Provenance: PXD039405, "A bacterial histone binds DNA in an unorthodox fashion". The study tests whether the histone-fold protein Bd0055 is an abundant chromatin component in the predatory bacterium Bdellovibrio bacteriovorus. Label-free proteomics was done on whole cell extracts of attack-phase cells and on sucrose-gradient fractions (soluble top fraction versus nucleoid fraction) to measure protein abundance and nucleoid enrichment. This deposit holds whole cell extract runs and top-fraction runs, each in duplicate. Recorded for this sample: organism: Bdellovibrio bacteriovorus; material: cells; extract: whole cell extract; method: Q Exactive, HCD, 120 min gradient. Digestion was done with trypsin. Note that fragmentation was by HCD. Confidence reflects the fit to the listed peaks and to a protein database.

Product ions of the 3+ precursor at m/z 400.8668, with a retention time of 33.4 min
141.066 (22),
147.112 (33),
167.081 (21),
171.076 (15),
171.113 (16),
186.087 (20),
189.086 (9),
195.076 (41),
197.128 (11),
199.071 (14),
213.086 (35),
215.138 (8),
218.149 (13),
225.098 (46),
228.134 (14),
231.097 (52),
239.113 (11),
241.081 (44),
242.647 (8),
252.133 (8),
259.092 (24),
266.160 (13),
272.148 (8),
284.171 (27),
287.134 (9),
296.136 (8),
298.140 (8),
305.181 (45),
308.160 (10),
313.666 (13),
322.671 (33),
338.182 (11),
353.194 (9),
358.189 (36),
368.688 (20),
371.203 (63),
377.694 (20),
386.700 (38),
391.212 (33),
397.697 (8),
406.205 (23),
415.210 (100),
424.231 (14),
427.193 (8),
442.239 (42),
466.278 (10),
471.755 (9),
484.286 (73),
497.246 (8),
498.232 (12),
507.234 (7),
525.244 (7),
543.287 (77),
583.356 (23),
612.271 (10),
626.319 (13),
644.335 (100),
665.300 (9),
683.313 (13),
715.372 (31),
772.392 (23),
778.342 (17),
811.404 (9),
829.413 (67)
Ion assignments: 147.11 y1, 171.11 int(LG), 186.09 int(GGA), 218.15 y2, 225.10 int(HS), 228.13 int(LGG), 231.10 a2, 239.11 int(TH), 241.08 b2-H2O, 259.09 b2, 272.15 y5++, 287.13 int(GGAT), 296.14 int(HSA), 305.18 y3, 313.67 y6-H2O++, 322.67 y6++, 358.19 y7++, 377.69 y8-H2O++, 386.70 y8++, 406.21 y9-H2O++, 415.21 y9++, 424.23 y4-H2O, 427.19 int(TTHS), 442.24 y4, 471.76 y10++, 543.29 y5, 626.32 y6-H2O, 644.34 y6, 715.37 y7, 772.39 y8, 811.40 y9-H2O, 829.41 y9
ID: EELGGATTHSAK (prob. 99%)
Elemental formula: C49H81N15O20; Theoretical neutral mass: 1199.5782 Da; Explained intensity: 63%; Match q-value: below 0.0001; Protein's organism: Bdellovibrio bacteriovorus; Observed mass: 1199.579 Da; Order not shown by the fragments: none